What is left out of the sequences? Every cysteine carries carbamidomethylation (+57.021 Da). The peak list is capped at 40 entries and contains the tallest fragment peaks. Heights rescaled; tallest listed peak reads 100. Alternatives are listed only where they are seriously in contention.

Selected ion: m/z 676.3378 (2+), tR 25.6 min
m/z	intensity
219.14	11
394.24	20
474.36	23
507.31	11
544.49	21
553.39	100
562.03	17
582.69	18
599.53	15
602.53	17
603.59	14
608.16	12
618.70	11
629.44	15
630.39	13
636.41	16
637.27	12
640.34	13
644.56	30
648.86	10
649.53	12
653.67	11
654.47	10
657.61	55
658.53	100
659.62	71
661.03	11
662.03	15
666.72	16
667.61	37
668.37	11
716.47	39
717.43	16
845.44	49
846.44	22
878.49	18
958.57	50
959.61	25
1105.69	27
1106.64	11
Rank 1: FVM[Oxidation]IENQGLER
Match probability: 99%
Not ruled out: none found
Modified residues: oxidation on M3; Elemental formula: C58H94N16O19S; Monoisotopic mass: 1350.6602 Da; Mass error: +0.6 ppm; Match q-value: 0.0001
Annotated peaks:
219.14	11	a(2)
394.24	20	b(3)
474.36	23	y(4)
507.31	11	b(4)
544.49	21	y(9)-H2O(2+)
553.39	100	y(9)(2+)
562.03	17	?
582.69	18	?
599.53	15	?
602.53	17	y(5)
603.59	14	?
608.16	12	?
618.70	11	?
629.44	15	?
630.39	13	?
636.41	16	b(5)
637.27	12	?
640.34	13	?
644.56	30	?
648.86	10	?
649.53	12	?
653.67	11	?
654.47	10	?
657.61	55	?
658.53	100	?
659.62	71	?
661.03	11	?
662.03	15	?
666.72	16	?
667.61	37	precursor-H2O(2+)
668.37	11	?
716.47	39	y(6)
717.43	16	y(6) 13C
845.44	49	y(7)
846.44	22	y(7) 13C
878.49	18	b(7)
958.57	50	y(8)
959.61	25	y(8) 13C
1105.69	27	y(9)
1106.64	11	y(9) 13C

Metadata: The proteins underwent trypsin digestion. Mass spectrometer LTQ Orbitrap Elite, fragmentation CID. Low-resolution MS/MS; allow 0.5 m/z on fragment masses.